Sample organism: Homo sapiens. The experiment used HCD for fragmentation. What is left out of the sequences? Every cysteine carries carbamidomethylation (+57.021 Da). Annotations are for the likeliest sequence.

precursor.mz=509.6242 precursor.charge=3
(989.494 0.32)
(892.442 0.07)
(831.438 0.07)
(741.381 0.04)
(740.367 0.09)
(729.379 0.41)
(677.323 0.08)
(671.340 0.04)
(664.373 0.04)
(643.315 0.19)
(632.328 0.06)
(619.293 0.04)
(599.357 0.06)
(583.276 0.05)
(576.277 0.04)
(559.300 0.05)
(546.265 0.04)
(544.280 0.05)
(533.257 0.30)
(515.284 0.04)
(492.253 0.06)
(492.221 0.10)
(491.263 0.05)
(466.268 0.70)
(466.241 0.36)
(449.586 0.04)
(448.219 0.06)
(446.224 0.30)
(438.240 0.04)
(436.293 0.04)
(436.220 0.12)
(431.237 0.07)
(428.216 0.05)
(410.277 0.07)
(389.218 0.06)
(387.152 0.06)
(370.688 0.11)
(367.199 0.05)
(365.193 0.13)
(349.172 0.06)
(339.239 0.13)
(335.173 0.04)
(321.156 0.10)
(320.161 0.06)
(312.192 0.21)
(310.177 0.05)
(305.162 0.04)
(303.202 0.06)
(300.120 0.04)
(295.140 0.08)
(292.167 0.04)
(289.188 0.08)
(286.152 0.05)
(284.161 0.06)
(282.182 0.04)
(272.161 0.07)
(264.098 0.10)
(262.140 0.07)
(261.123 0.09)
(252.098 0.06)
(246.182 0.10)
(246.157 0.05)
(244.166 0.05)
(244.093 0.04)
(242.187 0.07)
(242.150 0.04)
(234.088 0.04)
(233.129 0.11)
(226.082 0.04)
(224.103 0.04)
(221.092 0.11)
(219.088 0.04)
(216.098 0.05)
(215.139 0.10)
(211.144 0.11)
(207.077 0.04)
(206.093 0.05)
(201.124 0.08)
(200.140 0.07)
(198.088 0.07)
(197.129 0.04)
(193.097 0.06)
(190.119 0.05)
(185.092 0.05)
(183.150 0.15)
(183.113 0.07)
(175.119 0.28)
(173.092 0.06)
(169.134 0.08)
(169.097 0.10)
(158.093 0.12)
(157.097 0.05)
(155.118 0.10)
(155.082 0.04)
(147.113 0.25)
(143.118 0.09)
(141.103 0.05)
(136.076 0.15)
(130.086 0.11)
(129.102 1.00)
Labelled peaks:
147.113	y_1+
262.140	y_2+
349.172	y_3+
446.224	y_4+
533.257	y_5+
632.328	y_6+
729.379	y_7+
365.193	y_7++
892.442	y_8+
989.494	y_9+
559.300	y_10++
664.373	y_12++
200.140	b_2+
410.277	b_4+
129.102	y_1-H2O+
130.086	y_1-NH3+
428.216	y_4-H2O+
183.113	b_2-NH3+
197.129	b_4-NH3++
282.182	internal APL
284.161	internal PVS
300.120	internal PSD
339.239	internal PLK
387.152	internal SPSD
389.218	internal KPY
436.293	internal PLKP
544.280	internal PYPVS
583.276	internal PVSPSD
599.357	internal PLKPY
136.076	Y immonium
Peptide: KAPLKPYPVSPSDK, probability 0.99
Calculated mass: 1525.8504 Da; Error: +0.2 ppm; Share of listed intensity explained: 41%; From protein: Isoleucine--tRNA ligase, cytoplasmic (IARS1, P41252)